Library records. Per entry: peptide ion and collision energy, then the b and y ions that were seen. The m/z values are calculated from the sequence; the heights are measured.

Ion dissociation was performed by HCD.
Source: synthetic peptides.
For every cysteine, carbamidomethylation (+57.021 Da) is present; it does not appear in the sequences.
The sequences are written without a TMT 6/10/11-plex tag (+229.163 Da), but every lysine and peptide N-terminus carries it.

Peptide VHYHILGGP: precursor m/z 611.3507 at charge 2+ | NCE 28
```
m/z 383.714: 100 [b4^2]
m/z 440.256: 92 [b5^2]
m/z 496.798: 60 [b6^2]
m/z 553.819: 56 [b8^2]
m/z 525.308: 29 [b7^2]
m/z 766.420: 19 [b4]
m/z 879.504: 18 [b5]
m/z 343.198: 12 [y4]
m/z 173.092: 11 [y2]
m/z 629.361: 11 [b3]
m/z 116.071: 7 [y1]
m/z 230.114: 7 [y3]
m/z 466.298: 7 [b2]
m/z 329.239: 4 [b1]
m/z 456.282: 4 [y5]
```

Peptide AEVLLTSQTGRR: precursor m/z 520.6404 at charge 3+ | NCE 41
```
m/z 529.318: 100 [b3]
m/z 642.402: 91 [b4]
m/z 430.250: 57 [b2]
m/z 175.119: 37 [y1]
m/z 755.486: 21 [b5]
m/z 805.427: 10 [y7]
m/z 704.380: 9 [y6]
m/z 301.207: 8 [b1]
m/z 352.694: 7 [y6^2]
m/z 403.217: 7 [y7^2]
m/z 489.289: 7 [y4]
m/z 693.401: 7 [b11^2]
m/z 565.836: 6 [y10^2]
m/z 918.512: 5 [y8]
m/z 388.242: 4 [y3]
m/z 459.759: 4 [y8^2]
m/z 516.301: 4 [y9^2]
m/z 630.357: 4 [y11^2]
m/z 856.534: 4 [b6]
m/z 245.148: 3 [y4^2]
m/z 617.348: 3 [y5]
m/z 1031.596: 3 [y9]
m/z 309.178: 2 [y5^2]
m/z 194.624: 1 [y3^2]
m/z 331.220: 1 [y2]
m/z 943.566: 1 [b7]
```

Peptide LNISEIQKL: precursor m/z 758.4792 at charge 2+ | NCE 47
```
m/z 457.297: 100 [b2]
m/z 343.254: 75 [b1]
m/z 786.456: 46 [b5]
m/z 570.381: 28 [b3]
m/z 617.418: 27 [y3]
m/z 489.360: 26 [y2]
m/z 657.413: 26 [b4]
m/z 730.502: 12 [y4]
m/z 946.577: 9 [y6]
m/z 899.540: 8 [b6]
m/z 1027.599: 8 [b7]
m/z 132.102: 6 [y1]
m/z 859.545: 5 [y5]
```

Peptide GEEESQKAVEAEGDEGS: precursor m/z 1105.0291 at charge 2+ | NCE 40
```
m/z 773.412: 100 [b10^2]
m/z 659.356: 87 [b8^2]
m/z 959.476: 53 [b14^2]
m/z 708.890: 51 [b9^2]
m/z 674.319: 43 [b4]
m/z 545.277: 38 [b3]
m/z 889.410: 35 [b6]
m/z 416.234: 34 [b2]
m/z 808.930: 32 [b11^2]
m/z 761.352: 26 [b5]
m/z 873.452: 26 [b12^2]
m/z 287.192: 19 [b1]
m/z 1246.668: 17 [b7]
m/z 1317.705: 10 [b8]
m/z 1023.997: 9 [b15^2]
m/z 901.962: 7 [b13^2]
m/z 1052.508: 5 [b16^2]
m/z 1320.648: 5 [y11]
m/z 1416.773: 5 [b9]
m/z 106.050: 2 [y1]
```